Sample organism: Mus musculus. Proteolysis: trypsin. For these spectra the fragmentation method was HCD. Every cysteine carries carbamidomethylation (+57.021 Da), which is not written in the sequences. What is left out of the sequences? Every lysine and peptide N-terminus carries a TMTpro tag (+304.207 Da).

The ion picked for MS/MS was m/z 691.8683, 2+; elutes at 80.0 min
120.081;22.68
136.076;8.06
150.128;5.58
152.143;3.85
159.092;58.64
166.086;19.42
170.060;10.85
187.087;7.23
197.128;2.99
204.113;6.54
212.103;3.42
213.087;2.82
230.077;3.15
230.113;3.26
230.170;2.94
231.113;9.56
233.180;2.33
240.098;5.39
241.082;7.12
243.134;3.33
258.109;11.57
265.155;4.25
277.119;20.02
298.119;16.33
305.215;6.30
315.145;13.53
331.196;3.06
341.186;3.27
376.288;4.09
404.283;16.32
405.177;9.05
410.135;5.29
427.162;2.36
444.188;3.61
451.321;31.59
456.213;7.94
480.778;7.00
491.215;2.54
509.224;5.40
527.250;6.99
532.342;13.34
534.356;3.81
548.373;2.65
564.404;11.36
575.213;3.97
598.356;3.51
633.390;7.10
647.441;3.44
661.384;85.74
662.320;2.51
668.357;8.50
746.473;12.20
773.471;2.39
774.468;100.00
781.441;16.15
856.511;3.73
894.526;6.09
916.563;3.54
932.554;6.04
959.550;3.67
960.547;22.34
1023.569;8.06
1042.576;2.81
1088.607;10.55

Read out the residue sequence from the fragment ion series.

The precursor sits at m/z 691.8683 with charge 2+, so the neutral mass is 1381.722 Da.

b ladder (N-terminus first), start = proton (1.007):
b1 404.283: +403.276 = V with the terminal +304.21
b2 532.342: +128.059 = Q
b3 661.384: +129.042 = E
b4 774.468: +113.084 = L/I
b5 960.547: +186.079 = W
b6 1088.607: +128.060 = Q
Remainder from the last b ion to MH+ minus water: 276.11 = maybe E + F; order not shown

That gives VQELWQ<gap 276.11>; these steps do not settle the rest. L is written for L/I.

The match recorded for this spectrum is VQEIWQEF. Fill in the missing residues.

276.11 = EF (calculated 276.111)
Peptide mass: 1381.720 Da (calculated).

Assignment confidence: 99%
Explained peaks:
120.081: imm F
159.092: imm W
166.086: y1
230.113: int(QE-CO)
240.098: int(QE-H2O)
243.134: int(EI)
258.109: int(QE)
277.119: y2-H2O
305.215: intact tag
315.145: int(WQ)
376.288: a1
404.283: b1
405.177: y3-H2O
444.188: int(WQE)
532.342: b2
633.390: a3
661.384: b3
746.473: a4
774.468: b4
932.554: a5
960.547: b5
1088.607: b6